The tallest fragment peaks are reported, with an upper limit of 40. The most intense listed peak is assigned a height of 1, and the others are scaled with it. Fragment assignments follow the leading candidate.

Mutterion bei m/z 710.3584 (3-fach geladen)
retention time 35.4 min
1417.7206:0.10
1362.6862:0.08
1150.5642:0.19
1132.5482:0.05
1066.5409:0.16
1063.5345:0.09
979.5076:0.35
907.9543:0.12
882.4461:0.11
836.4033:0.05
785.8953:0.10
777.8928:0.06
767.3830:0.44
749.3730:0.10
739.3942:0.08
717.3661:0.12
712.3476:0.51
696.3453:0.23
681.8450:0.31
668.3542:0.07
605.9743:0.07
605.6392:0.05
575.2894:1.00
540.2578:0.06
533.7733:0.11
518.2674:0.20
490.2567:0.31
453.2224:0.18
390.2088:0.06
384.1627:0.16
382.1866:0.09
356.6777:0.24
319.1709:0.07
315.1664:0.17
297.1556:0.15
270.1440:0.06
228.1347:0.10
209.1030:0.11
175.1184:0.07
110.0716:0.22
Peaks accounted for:
175.1184,y1
319.1709,y3
390.2088,y4
518.2674,y6
575.2894,y7
712.3476,y8
356.6777,y8²⁺
882.4461,y10
979.5076,y11
490.2567,y11²⁺
1066.5409,y12
533.7733,y12²⁺
1362.6862,y15
681.8450,y15²⁺
717.3661,y16²⁺
785.8953,y17²⁺
907.9543,y19²⁺
228.1347,b3
315.1664,b4
696.3453,b7
767.3830,b8
1063.5345,b11
1150.5642,b12
1417.7206,b15
777.8928,b16²⁺
297.1556,b4-H2O
749.3730,b8-H2O
1132.5482,b12-H2O
668.3542,a7
209.1030,internal HA
382.1866,internal PFH
453.2224,internal PFHA
110.0716,Imm-H
Peptide call: GGLSPFHAPAQSPGLHGGAAGSR
Probability correct: 99%
Alternatives: nothing close
Modified residues: none
Molecular formula: C92H141N31O28
Mass error: -1.3 ppm
Share of listed intensity explained: 92%
Protein's organism: Homo sapiens

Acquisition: organism=Homo sapiens. The digestion used trypsin. Fragmentation method: HCD.